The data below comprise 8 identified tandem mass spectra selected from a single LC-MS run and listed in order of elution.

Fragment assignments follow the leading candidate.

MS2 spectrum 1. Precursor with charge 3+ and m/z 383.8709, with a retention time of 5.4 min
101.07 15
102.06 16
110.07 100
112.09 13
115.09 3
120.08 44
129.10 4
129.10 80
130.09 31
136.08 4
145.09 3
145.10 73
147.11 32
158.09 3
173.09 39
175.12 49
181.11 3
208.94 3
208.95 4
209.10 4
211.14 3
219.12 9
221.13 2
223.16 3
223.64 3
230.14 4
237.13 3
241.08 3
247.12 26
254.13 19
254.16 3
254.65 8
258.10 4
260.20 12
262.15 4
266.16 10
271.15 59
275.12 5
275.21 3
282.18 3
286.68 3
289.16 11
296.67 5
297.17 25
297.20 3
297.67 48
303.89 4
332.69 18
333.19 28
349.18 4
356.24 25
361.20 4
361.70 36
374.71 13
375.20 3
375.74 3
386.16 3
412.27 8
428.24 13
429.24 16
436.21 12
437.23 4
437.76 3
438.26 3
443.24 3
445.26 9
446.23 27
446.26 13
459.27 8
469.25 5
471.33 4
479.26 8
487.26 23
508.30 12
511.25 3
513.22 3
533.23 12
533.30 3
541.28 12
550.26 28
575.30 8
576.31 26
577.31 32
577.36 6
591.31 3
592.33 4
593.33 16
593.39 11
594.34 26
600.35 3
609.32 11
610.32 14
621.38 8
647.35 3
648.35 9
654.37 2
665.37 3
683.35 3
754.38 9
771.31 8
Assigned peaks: 101.07 Q immonium | 112.09 R-NH3 immonium | 158.09 y(1)-NH3 | 175.12 y(1) | 262.15 y(2) | 349.18 y(3) | 436.21 y(4) | 459.27 a(4) | 469.25 b(4)-H2O | 487.26 b(4) | 533.23 y(5)-NH3 | 550.26 y(5) | 575.30 p²⁺ | 600.35 b(5)
Candidates:
1. TRQTLNSSSR (probable)
Mods: none
Molecular formula: C44H80N18O18
Monoisotopic mass: 1148.5898 Da
Bond coverage: 6 of 9
Stretches of unproven order: T1-T4

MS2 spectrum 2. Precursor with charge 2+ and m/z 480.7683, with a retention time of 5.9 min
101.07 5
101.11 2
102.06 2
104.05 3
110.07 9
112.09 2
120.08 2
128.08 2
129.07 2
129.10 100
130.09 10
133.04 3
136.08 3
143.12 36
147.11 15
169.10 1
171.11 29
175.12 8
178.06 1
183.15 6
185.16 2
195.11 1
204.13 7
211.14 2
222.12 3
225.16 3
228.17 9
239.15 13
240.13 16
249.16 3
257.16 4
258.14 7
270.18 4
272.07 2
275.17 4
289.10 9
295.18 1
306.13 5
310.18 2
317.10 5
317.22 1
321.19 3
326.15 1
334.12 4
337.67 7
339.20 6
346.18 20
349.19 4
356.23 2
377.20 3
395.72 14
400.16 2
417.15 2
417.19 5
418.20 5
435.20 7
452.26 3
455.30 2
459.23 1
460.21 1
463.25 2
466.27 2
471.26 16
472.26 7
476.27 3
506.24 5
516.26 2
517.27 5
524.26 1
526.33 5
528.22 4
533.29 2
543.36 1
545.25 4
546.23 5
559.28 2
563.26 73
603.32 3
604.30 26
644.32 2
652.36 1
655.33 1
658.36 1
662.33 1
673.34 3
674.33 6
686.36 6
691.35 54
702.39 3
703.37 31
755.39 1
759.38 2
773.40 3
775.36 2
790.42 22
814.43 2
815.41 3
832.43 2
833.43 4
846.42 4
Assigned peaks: 101.07 Q immonium | 101.11 K immonium | 129.07 internal GA | 129.10 y(1)-H2O | 130.09 y(1)-NH3 | 133.04 C(cam) immonium | 143.12 a(2) | 147.11 y(1) | 171.11 b(2) | 228.17 internal VK | 257.16 y(2)-H2O | 258.14 y(2)-NH3 | 270.18 b(3) | 275.17 y(2) | 289.10 internal C(cam)Q | 337.67 y(6)-NH3²⁺ | 346.18 y(6)²⁺ | 356.23 internal VKGA | 395.72 y(7)²⁺ | 417.15 internal GAC(cam)Q | 417.19 y(3)-H2O | 435.20 y(3) | 452.26 y(8)²⁺ | 455.30 b(5) | 472.26 p-NH3²⁺ | 506.24 y(4) | 526.33 b(6) | 546.23 y(5)-NH3 | 563.26 y(5) | 674.33 y(6)-NH3 | 686.36 b(7) | 691.35 y(6) | 773.40 y(7)-NH3 | 790.42 y(7) | 814.43 b(8)
Candidates:
1. GLVKGAC(cam)QK (confident)
Mods: carbamidomethylation on C7
Molecular formula: C40H73N13O12S
Monoisotopic mass: 959.5222 Da
Bond coverage: 8 of 8
Stretches of unproven order: none

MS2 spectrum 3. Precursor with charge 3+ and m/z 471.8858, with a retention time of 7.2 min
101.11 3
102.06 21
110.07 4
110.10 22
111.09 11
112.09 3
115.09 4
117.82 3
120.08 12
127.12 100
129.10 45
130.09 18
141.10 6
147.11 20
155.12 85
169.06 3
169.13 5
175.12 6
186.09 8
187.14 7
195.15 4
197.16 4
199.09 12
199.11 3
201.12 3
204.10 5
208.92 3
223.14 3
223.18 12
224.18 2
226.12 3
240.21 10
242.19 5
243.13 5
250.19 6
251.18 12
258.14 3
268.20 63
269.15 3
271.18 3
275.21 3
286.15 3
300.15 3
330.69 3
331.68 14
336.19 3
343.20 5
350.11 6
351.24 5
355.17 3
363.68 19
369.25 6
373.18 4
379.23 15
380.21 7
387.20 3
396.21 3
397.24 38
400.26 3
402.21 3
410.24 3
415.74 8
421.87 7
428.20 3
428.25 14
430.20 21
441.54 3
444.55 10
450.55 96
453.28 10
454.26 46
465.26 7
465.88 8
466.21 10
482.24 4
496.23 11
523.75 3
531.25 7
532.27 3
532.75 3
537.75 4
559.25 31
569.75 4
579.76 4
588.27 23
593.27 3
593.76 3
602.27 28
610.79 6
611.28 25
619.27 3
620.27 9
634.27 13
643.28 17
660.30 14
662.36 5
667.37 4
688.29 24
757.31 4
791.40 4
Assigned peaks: 101.11 K immonium | 102.06 E immonium | 112.09 R-NH3 immonium | 120.08 F immonium | 129.10 y(1)-H2O | 130.09 y(1)-NH3 | 147.11 y(1) | 258.14 y(2)-H2O | 286.15 b(2) | 331.68 y(5)-CH4SO²⁺ | 355.17 b(3)-H2O | 363.68 y(5)²⁺ | 373.18 b(3) | 396.21 y(6)-CH4SO²⁺ | 402.21 a(4) | 428.20 y(6)²⁺ | 430.20 b(4) | 450.55 p-CH4SO³⁺ | 465.88 p-H2O³⁺ | 466.21 p-NH3³⁺ | 496.23 b(8)²⁺ | 531.25 a(5) | 559.25 b(5) | 569.75 b(9)²⁺ | 620.27 y(10)-H2O²⁺ | 634.27 b(10)²⁺ | 662.36 y(5)-CH4SO | 688.29 b(6) | 791.40 y(6)-CH4SO
Candidates:
1. RESGEEFRM(ox)EK (confident)
Mods: oxidation on M9
Molecular formula: C57H92N18O22S
Monoisotopic mass: 1412.6354 Da
Bond coverage: 8 of 10
Stretches of unproven order: R1-E2, F7-R8

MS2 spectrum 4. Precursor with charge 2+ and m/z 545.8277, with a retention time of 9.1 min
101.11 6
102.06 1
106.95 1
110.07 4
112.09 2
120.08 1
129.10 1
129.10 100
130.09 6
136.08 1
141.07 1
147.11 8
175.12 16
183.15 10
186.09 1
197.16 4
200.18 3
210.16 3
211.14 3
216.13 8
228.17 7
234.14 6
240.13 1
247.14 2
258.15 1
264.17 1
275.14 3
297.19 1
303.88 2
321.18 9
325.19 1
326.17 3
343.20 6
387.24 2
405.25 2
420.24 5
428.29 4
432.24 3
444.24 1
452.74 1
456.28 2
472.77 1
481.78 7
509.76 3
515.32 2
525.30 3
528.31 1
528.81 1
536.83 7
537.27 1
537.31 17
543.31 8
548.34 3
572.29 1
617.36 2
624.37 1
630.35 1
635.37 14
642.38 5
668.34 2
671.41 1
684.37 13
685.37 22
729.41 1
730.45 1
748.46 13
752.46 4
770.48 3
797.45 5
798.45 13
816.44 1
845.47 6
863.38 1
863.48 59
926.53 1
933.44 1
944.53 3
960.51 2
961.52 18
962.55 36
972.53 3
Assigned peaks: 101.11 a(1) | 129.10 y(1)-H2O | 130.09 y(1)-NH3 | 147.11 y(1) | 200.18 a(2) | 210.16 b(2)-H2O | 211.14 b(2)-NH3 | 216.13 y(2)-H2O | 228.17 b(2) | 234.14 y(2) | 321.18 y(3) | 325.19 b(3)-H2O | 326.17 b(3)-NH3 | 343.20 b(3) | 420.24 y(4) | 428.29 a(4) | 432.24 y(8)²⁺ | 444.24 internal DISK | 456.28 b(4) | 472.77 b(9)²⁺ | 481.78 y(9)²⁺ | 515.32 a(5) | 525.30 b(5)-H2O | 537.31 p-NH3²⁺ | 543.31 b(5) | 548.34 y(5) | 617.36 y(6)-H2O | 635.37 y(6) | 671.41 b(6) | 730.45 y(7)-H2O | 748.46 y(7) | 752.46 b(7)-H2O | 770.48 b(7) | 845.47 y(8)-H2O | 863.48 y(8) | 926.53 b(9)-H2O | 944.53 b(9) | 962.55 y(9)
Candidates:
1. KVDISKVSSK (confident)
Mods: none
Molecular formula: C47H87N13O16
Monoisotopic mass: 1089.6394 Da
Bond coverage: 9 of 9
Stretches of unproven order: none

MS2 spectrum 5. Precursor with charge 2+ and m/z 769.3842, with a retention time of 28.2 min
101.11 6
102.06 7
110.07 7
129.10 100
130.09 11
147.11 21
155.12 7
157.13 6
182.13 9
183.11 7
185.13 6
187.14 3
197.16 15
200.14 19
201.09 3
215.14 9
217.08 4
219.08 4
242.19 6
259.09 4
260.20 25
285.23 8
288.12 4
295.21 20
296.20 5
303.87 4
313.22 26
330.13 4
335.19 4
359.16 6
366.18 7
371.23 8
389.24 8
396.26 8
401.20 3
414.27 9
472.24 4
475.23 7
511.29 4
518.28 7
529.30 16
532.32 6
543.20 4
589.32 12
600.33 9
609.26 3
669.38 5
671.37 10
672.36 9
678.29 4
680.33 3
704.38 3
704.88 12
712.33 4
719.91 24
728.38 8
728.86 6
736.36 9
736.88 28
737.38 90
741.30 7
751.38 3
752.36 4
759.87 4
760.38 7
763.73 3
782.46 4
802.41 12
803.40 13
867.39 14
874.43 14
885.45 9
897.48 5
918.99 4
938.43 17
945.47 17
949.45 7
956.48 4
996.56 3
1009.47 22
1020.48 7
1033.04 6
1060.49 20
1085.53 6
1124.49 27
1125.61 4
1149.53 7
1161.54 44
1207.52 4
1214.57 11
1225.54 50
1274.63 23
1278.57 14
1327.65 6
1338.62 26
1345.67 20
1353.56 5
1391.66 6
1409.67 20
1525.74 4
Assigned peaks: 101.11 a(1) | 102.06 E immonium | 129.10 y(1)-H2O | 130.09 y(1)-NH3 | 147.11 y(1) | 157.13 internal AI-CO | 182.13 b(2)-H2O | 183.11 b(2)-NH3 | 185.13 internal AI | 187.14 internal IT-CO | 200.14 b(2) | 201.09 internal AE | 215.14 internal IT | 217.08 internal TD | 219.08 internal M(ox)A | 242.19 y(2)-H2O | 259.09 internal EE | 260.20 y(2) | 285.23 a(3) | 288.12 internal TDA | 295.21 b(3)-H2O | 296.20 b(3)-NH3 | 313.22 b(3) | 330.13 internal AEE | 359.16 internal TDAA | 371.23 y(3)-H2O | 389.24 y(3) | 396.26 b(4)-H2O | 401.20 internal AITD | 414.27 b(4) | 475.23 b(9)²⁺ | 511.29 b(5)-H2O | 518.28 y(4) | 529.30 b(5) | 589.32 y(5) | 600.33 b(6) | 671.37 b(7) | 672.36 y(6)-CH4SO | 736.36 y(6) | 737.38 p-CH4SO²⁺ | 760.38 p-H2O²⁺ | 802.41 b(8) | 803.40 y(7)-CH4SO | 867.39 y(7) | 874.43 y(8)-CH4SO | 885.45 b(9)-CH4SO | 938.43 y(8) | 945.47 y(9)-CH4SO | 949.45 b(9) | 956.48 b(10)-CH4SO | 1009.47 y(9) | 1020.48 b(10) | 1060.49 y(10)-CH4SO | 1085.53 b(11)-CH4SO | 1124.49 y(10) | 1149.53 b(11) | 1161.54 y(11)-CH4SO | 1207.52 y(11)-H2O | 1214.57 b(12)-CH4SO | 1225.54 y(11) | 1274.63 y(12)-CH4SO | 1278.57 b(12) | 1327.65 b(13)-CH4SO | 1338.62 y(12) | 1345.67 y(13)-CH4SO | 1391.66 b(13) | 1409.67 y(13)
Candidates:
1. KAITDAAMM(ox)AEELK (confident)
Mods: oxidation on M9
Molecular formula: C64H112N16O23S2
Monoisotopic mass: 1536.7528 Da
Bond coverage: 13 of 13
Stretches of unproven order: none

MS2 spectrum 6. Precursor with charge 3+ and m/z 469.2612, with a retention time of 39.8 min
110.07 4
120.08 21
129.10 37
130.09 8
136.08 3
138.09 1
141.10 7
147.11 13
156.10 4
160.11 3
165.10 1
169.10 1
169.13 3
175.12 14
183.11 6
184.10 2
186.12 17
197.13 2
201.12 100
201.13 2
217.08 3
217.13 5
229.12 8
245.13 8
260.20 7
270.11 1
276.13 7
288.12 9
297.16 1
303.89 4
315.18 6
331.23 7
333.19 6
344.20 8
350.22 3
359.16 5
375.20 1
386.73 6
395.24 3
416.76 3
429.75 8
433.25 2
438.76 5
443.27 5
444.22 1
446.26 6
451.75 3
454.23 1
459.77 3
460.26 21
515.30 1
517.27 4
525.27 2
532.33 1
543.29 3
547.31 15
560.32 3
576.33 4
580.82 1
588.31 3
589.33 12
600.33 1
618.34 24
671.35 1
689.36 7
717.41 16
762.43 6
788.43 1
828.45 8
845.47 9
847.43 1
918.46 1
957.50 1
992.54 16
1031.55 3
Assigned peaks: 120.08 F immonium | 129.10 y(1)-H2O | 130.09 y(1)-NH3 | 147.11 y(1) | 186.12 internal GK | 201.12 a(2) | 217.08 internal TD | 229.12 b(2) | 260.20 y(2) | 270.11 internal ATD-H2O | 276.13 internal FQ | 288.12 internal ATD | 331.23 y(3) | 333.19 internal GKF | 359.16 internal ATDA | 375.20 internal FQV | 446.26 y(4) | 543.29 b(5)-H2O | 547.31 y(5) | 580.82 y(11)-NH3²⁺ | 589.33 y(11)²⁺ | 600.33 y(6)-H2O | 618.34 y(6) | 671.35 b(6)-H2O | 689.36 b(6) | 717.41 y(7) | 788.43 b(7) | 828.45 y(8)-NH3 | 845.47 y(8) | 992.54 y(9)
Candidates:
1. DLGKFQVATDALK (confident)
Mods: none
Molecular formula: C63H104N16O20
Monoisotopic mass: 1404.7613 Da
Bond coverage: 10 of 12
Stretches of unproven order: D1-L2, G3-K4

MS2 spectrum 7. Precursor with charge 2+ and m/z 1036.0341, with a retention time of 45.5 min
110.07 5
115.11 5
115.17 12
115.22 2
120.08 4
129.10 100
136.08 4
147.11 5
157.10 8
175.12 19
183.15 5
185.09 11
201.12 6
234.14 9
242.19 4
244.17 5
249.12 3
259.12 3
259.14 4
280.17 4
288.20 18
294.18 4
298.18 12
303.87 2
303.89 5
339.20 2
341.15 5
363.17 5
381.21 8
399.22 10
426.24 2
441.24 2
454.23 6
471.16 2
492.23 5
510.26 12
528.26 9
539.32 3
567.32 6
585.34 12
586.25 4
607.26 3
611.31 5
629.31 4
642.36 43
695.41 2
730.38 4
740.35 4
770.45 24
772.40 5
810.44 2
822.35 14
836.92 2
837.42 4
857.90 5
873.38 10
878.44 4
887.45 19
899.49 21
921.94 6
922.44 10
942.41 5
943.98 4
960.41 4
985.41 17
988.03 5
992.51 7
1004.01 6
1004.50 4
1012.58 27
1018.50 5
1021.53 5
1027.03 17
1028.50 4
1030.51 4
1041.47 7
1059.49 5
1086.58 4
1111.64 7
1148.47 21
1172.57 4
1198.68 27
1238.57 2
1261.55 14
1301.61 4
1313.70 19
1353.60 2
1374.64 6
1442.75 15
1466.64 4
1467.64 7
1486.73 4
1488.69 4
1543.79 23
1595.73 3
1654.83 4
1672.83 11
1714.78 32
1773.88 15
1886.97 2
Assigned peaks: 157.10 a(2) | 175.12 y(1) | 185.09 b(2) | 280.17 b(3)-H2O | 288.20 y(2) | 298.18 b(3) | 381.21 b(4)-H2O | 399.22 b(4) | 441.24 internal PITE | 510.26 b(5)-H2O | 528.26 b(5) | 585.34 y(5) | 611.31 b(6)-H2O | 629.31 b(6) | 642.36 y(6) | 740.35 b(7)-H2O | 770.45 y(7) | 772.40 y(14)²⁺ | 836.92 y(15)²⁺ | 837.42 y(15)²⁺ iso1 | 873.38 b(8) | 878.44 y(16)-H2O²⁺ | 887.45 y(16)²⁺ | 899.49 y(8) | 942.41 b(9)-H2O | 943.98 y(17)²⁺ | 960.41 b(9) | 992.51 y(18)²⁺ | 1012.58 y(9) | 1027.03 p-H2O²⁺ | 1041.47 b(10)-H2O | 1059.49 b(10) | 1111.64 y(10) | 1172.57 b(11) | 1198.68 y(11) | 1301.61 b(12) | 1313.70 y(12) | 1442.75 y(13) | 1486.73 b(14) | 1543.79 y(14) | 1654.83 b(16) | 1672.83 y(15) | 1773.88 y(16) | 1886.97 y(17)
Candidates:
1. SPITETEDSVLEKGPAELR (confident)
Mods: none
Molecular formula: C88H147N23O34
Monoisotopic mass: 2070.0481 Da
Bond coverage: 17 of 18
Stretches of unproven order: P15-A16

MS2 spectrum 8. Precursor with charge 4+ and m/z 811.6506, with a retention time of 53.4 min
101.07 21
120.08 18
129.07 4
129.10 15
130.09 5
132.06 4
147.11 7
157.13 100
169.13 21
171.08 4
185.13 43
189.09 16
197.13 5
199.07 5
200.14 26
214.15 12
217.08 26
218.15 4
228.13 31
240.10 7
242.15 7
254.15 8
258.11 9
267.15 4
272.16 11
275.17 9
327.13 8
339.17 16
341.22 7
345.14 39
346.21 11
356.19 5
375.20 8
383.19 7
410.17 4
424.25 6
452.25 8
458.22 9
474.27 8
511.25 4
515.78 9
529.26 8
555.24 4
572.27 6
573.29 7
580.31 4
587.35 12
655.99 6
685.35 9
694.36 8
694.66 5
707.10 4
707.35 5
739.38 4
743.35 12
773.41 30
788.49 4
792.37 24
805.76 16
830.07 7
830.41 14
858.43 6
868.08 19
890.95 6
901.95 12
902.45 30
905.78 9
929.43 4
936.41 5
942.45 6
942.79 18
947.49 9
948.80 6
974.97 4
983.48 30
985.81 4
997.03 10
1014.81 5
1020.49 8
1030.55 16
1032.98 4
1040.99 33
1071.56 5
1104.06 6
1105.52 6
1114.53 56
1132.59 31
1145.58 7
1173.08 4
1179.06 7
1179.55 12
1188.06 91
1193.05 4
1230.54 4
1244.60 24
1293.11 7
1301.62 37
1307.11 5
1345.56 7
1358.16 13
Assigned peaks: 101.07 Q immonium | 120.08 F immonium | 129.07 internal AG | 129.10 y(1)-H2O | 130.09 y(1)-NH3 | 147.11 y(1) | 157.13 a(2) | 185.13 b(2) | 189.09 internal SE-CO | 199.07 internal SE-H2O | 200.14 y(2)-H2O | 214.15 internal QI-CO | 217.08 internal SE | 218.15 y(2) | 228.13 internal IN | 240.10 internal EQ-H2O | 242.15 internal QI | 254.15 b(3)-H2O | 258.11 internal EQ | 272.16 b(3) | 275.17 y(3) | 327.13 internal SEQ-H2O | 341.22 internal INI | 345.14 internal SEQ | 346.21 y(4) | 356.19 internal QIN | 375.20 internal NIF | 383.19 b(4)-H2O | 410.17 internal FFD | 458.22 internal LSEQ | 474.27 y(5) | 511.25 b(5)-H2O | 515.78 y(10)²⁺ | 529.26 b(5) | 573.29 y(11)²⁺ | 587.35 y(6) | 655.99 y(18)³⁺ | 685.35 y(13)-H2O²⁺ | 694.36 y(13)²⁺ | 743.35 y(20)³⁺ | 773.41 y(8) | 792.37 y(21)³⁺ | 830.07 y(22)³⁺ | 830.41 y(22)³⁺ iso1 | 858.43 y(16)²⁺ | 868.08 y(23)³⁺ | 901.95 y(17)²⁺ | 902.45 y(9) | 905.78 y(24)³⁺ | 974.97 y(18)-NH3²⁺ | 983.48 y(18)²⁺ | 1020.49 y(27)³⁺ | 1030.55 y(10) | 1040.99 y(19)²⁺ | 1105.52 y(20)-H2O²⁺ | 1114.53 y(20)²⁺ | 1145.58 y(11) | 1179.06 y(21)-H2O²⁺ | 1179.55 y(21)-NH3²⁺ | 1188.06 y(21)²⁺ | 1244.60 y(22)²⁺ | 1293.11 y(23)-NH3²⁺ | 1301.62 y(23)²⁺ | 1358.16 y(24)²⁺
Candidates:
1. ALSEQINIFFDYSGRDLEDKEGEIQAGAK (confident)
Mods: none
Molecular formula: C142H219N37O50
Monoisotopic mass: 3242.5732 Da
Bond coverage: 22 of 28
Stretches of unproven order: A1-L2, E4-Q5, G14-D16, L17-E18, G22-E23

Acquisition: Source organism: Homo sapiens. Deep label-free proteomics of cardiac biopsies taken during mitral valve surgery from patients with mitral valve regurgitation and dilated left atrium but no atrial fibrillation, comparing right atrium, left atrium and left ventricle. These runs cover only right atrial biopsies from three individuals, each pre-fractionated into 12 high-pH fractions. Sample conditions: material: right atrium biopsy; clinical group: mitral valve regurgitation; fraction: 8. Protease: trypsin. The spectra come from Q Exactive, and fragmentation was by HCD.